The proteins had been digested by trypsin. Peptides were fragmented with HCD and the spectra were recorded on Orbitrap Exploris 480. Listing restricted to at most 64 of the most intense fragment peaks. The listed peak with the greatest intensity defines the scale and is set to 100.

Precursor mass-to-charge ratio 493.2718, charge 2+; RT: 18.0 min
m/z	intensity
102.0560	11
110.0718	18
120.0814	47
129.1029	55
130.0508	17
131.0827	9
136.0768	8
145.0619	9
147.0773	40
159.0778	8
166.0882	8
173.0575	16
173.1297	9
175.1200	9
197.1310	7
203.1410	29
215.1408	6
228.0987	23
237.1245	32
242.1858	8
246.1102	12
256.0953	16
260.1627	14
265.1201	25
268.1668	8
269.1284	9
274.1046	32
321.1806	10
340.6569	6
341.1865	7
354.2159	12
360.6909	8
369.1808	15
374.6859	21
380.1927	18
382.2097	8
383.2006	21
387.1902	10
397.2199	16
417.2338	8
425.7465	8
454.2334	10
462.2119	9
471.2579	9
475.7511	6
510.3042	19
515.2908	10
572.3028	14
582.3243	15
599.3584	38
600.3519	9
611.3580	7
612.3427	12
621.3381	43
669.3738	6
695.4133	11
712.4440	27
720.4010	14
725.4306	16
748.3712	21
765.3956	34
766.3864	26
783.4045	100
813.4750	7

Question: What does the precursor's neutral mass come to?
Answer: 984.529 Da, calculated as (m/z − 1.00728) × 2.

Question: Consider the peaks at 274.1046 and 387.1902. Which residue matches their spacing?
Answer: The difference is 113.0856, which corresponds to leucine or isoleucine (L/I), residue mass 113.0841.

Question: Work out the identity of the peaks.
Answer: 131.0827 -> int(GT-CO), 145.0619 -> a2+, 159.0778 -> int(GT), 173.0575 -> b2+, 197.1310 -> int(TL-H2O), 203.1410 -> y2+, 215.1408 -> int(TL), 242.1858 -> int(LK), 246.1102 -> a3+, 256.0953 -> b3-H2O+, 269.1284 -> int(GPN), 274.1046 -> b3+, 369.1808 -> b4-H2O+, 382.2097 -> int(GPNL), 383.2006 -> b8-H2O++, 387.1902 -> b4+, 397.2199 -> int(KGPN), 454.2334 -> y5-NH3+, 471.2579 -> y5+, 515.2908 -> b5+, 572.3028 -> b6+, 582.3243 -> y6-NH3+, 599.3584 -> y6+, 669.3738 -> b7+, 695.4133 -> y7-NH3+, 712.4440 -> y7+, 765.3956 -> b8-H2O+, 766.3864 -> b8-NH3+, 783.4045 -> b8+, 813.4750 -> y8+

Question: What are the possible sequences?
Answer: DGTLKGPNLA
Probability correct: 0.99
Close rivals: -

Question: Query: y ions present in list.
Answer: y2, y5, y6, y7 and y8.

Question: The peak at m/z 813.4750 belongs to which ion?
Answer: m/z 813.4750, ion y8+, the last 8 residues (TLKGPNLA), charge 1+.